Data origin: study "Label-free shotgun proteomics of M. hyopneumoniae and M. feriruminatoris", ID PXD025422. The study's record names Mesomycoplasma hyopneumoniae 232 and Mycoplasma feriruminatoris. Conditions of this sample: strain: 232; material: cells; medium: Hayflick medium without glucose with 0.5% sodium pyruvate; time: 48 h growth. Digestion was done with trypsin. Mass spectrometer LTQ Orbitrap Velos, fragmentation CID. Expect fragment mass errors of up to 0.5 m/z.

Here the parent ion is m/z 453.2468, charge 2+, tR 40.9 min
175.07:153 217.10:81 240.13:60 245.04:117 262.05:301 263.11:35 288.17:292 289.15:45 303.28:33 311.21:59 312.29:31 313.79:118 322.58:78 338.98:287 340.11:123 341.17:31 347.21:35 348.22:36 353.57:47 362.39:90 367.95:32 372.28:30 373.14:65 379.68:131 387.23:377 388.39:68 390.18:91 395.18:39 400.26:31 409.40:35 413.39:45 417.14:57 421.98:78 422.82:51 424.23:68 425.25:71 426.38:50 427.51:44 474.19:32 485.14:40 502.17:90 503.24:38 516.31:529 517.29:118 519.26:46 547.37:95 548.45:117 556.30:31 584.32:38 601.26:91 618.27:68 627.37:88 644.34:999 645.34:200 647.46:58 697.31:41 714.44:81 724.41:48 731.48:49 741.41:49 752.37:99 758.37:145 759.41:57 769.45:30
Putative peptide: FNQEVIR (99%)
Elemental formula: C40H64N12O12
Precursor error: +2.6 ppm
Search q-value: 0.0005
Protein's organism: Mesomycoplasma hyopneumoniae
Peak identities:
175.07 153 y_1
217.10 81 unknown
240.13 60 unknown
245.04 117 b_2-NH3
262.05 301 b_2
263.11 35 unknown
288.17 292 y_2
289.15 45 unknown
303.28 33 unknown
311.21 59 unknown
312.29 31 unknown
313.79 118 y_5-H2O²⁺
322.58 78 unknown
338.98 287 unknown
340.11 123 unknown
341.17 31 unknown
347.21 35 unknown
348.22 36 unknown
353.57 47 unknown
362.39 90 unknown
367.95 32 unknown
372.28 30 unknown
373.14 65 b_3-NH3
379.68 131 y_6²⁺
387.23 377 y_3
388.39 68 y_3 13C
390.18 91 b_3
395.18 39 unknown
400.26 31 unknown
409.40 35 unknown
413.39 45 unknown
417.14 57 unknown
421.98 78 unknown
422.82 51 unknown
424.23 68 unknown
425.25 71 unknown
426.38 50 unknown
427.51 44 unknown
474.19 32 unknown
485.14 40 unknown
502.17 90 b_4-NH3
503.24 38 b_4-NH3 13C
516.31 529 y_4
517.29 118 y_4 13C
519.26 46 b_4
547.37 95 unknown
548.45 117 unknown
556.30 31 unknown
584.32 38 unknown
601.26 91 b_5-NH3
618.27 68 b_5
627.37 88 y_5-NH3
644.34 999 y_5
645.34 200 y_5 13C
647.46 58 unknown
697.31 41 unknown
714.44 81 unknown
724.41 48 unknown
731.48 49 b_6
741.41 49 y_6-NH3
752.37 99 unknown
758.37 145 y_6
759.41 57 y_6 13C
769.45 30 unknown